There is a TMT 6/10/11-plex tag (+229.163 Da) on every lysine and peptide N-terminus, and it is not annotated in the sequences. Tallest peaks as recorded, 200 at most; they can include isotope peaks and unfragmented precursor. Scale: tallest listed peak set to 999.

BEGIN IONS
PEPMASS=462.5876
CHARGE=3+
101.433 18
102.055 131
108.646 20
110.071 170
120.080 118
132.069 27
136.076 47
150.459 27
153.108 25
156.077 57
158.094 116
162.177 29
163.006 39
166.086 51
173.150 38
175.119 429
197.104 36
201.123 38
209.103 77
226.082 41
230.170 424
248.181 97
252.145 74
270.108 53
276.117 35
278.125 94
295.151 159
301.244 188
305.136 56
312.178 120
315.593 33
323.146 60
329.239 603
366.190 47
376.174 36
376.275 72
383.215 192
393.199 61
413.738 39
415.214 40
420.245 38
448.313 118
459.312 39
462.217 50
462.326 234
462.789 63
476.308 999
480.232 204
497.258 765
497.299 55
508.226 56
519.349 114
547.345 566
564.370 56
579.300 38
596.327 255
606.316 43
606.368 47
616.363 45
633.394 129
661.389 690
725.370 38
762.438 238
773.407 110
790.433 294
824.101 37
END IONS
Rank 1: VFANEVNAHR, probability 0.99
Modifications: only the fixed ones | Elemental formula: C58[13C]4H97N18[15N]O17 | Theoretical neutral mass: 1384.7414 Da | Share of listed intensity explained: 79% | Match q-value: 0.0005 | From protein: Actin cross-linking family 7 (MACF1, A0A8C0TGK1) | Location: 6708-6717 | Organism: Canis lupus | Order not fixed by the main ion series: none
Ion assignments: y1 +R 175.119, y2 +H 312.178, y3 +A 383.215, y4 +N 497.258, y5 +V 596.327, y6 +E 725.370, b1 +V 329.239, b2 +F 476.308, b3 +A 547.345, b4 +N 661.389, b5 +E 790.433, y1-NH3 158.094, y2-NH3 295.151, y3-NH3 366.190, y4-NH3 480.232, y5-NH3 579.300, b5-NH3 773.407, a1 301.244, a2 448.313, a3 519.349, a4 633.394, a5 762.438, int AH 209.103, int NAH 323.146, Imm-E 102.055, Imm-H 110.071, Imm-F 120.080, whole tag 230.170

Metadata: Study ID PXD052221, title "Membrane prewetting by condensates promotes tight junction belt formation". The sample was sourced from Canis lupus familiaris. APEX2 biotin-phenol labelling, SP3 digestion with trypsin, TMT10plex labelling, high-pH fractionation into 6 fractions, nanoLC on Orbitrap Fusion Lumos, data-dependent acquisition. Experimental condition: strain: MDCK-II. Cleavage enzyme: trypsin. These spectra were measured on Orbitrap Fusion Lumos.